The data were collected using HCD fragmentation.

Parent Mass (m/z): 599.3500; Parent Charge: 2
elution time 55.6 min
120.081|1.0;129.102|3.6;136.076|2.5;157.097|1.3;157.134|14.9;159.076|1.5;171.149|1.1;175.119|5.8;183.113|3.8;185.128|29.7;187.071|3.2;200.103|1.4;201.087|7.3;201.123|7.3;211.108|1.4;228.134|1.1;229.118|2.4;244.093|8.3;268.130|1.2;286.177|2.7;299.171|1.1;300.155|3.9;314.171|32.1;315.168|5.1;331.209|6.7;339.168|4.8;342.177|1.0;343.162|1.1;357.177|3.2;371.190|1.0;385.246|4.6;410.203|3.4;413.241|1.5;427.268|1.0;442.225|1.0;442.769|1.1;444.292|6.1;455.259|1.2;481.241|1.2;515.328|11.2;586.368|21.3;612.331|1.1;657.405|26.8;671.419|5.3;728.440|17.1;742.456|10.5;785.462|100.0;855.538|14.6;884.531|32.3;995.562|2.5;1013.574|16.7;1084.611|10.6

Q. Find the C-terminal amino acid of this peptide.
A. Arginine [R].

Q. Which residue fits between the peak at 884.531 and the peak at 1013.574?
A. Peak-to-peak difference 129.043; matches glutamate (E), residue mass 129.043.

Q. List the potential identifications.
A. {"IAEVGAAAALGVR": "high"}

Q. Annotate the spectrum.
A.
y1	175.119
y3	331.209
y4	444.292
y5	515.328
y6	586.368
y7	657.405
y8	728.440
y9	785.462
y10	884.531
y10++	442.769
y11	1013.574
y12	1084.611
b2	185.128
b3	314.171
b4	413.241
b7	612.331
y4-NH3	427.268
y11-H2O	995.562
a2	157.134
a3	286.177
a4	385.246
internal VG-CO	129.102
internal VG	157.097
internal GAA	200.103
internal AE	201.087
internal EV-CO	201.123
internal EV-H2O	211.108
internal VGA	228.134
internal EV	229.118
internal VGAA	299.171
internal AEV	300.155
internal AEVG	357.177

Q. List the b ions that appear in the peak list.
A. b2, b3, b4 and b7.

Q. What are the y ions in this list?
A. y1, y3, y4, y5, y6, y7, y8, y9, y10, y11 and y12.

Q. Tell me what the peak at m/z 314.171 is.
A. Identity of m/z 314.171: b3 - the first 3 residues (IAE), charge 1+.